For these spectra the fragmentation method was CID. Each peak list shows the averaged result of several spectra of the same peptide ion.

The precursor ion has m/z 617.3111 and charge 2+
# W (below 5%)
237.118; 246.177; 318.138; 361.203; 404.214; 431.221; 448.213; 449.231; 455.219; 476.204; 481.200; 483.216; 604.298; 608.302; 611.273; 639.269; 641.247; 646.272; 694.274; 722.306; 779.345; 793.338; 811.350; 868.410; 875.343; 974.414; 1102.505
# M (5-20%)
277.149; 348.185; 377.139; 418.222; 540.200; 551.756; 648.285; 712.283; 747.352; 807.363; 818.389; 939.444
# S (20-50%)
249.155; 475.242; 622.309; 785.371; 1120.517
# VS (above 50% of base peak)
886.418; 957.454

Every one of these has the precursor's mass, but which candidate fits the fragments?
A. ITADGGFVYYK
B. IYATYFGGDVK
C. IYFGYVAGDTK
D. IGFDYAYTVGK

B, peptide IYATYFGGDVK.

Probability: 99%
Ions assigned: y2 (246.177); a2 (249.155); b2 (277.149); b3 (348.185); y3 (361.203); int. FGGD (377.139); y4 (418.222); b4-H2O (431.221); b4 (449.231); y5 (475.242); int. ATYF (483.216); y10-H2O++ (551.756); y6-H2O (604.298); precursor-H2O++ (608.302); y6 (622.309); y7 (785.371); y8-H2O (868.410); y8 (886.418); y9-H2O (939.444); y9 (957.454); y10-H2O (1102.505); y10 (1120.517)